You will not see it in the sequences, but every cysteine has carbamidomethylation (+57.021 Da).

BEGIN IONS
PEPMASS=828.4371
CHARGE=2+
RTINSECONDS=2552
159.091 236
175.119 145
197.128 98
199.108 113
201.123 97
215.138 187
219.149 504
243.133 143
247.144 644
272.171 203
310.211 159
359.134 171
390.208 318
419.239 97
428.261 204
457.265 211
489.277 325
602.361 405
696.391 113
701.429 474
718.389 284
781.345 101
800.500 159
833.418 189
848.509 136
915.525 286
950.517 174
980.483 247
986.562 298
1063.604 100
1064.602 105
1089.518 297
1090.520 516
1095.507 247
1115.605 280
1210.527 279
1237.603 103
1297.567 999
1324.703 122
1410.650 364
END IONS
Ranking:
#1 (-17.03)-QEGYSFIGLHIPVGR (0.60)
#2 VRGCGRFGVYISQR at M+1 (0.10)
Different peptides fit this precursor.
Neutral mass: 1654.860 Da
Fragment annotation, assuming the first: 175.119 (y1); 428.261 (y4); 848.509 (y8)
Probably mixed in: LTLEPAAGGDQTTLEADVVLVSAGR (3+, m/z 828.44): 215.138 (b2); 390.208 (y4); 457.265 (b4); 489.277 (y5); 602.361 (y6); 696.391 (b7); 701.429 (y7); 800.500 (y8); 915.525 (y9); 986.562 (y10); 1115.605 (y11)

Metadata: Species: Nicotiana benthamiana. Recorded for this sample: material: leaf; treatment: biotin labelling; time: 30 min; extract: streptavidin enrichment of biotinylated proteins. The enzyme used for digestion was trypsin. Which instrument and fragmentation? Q Exactive and HCD.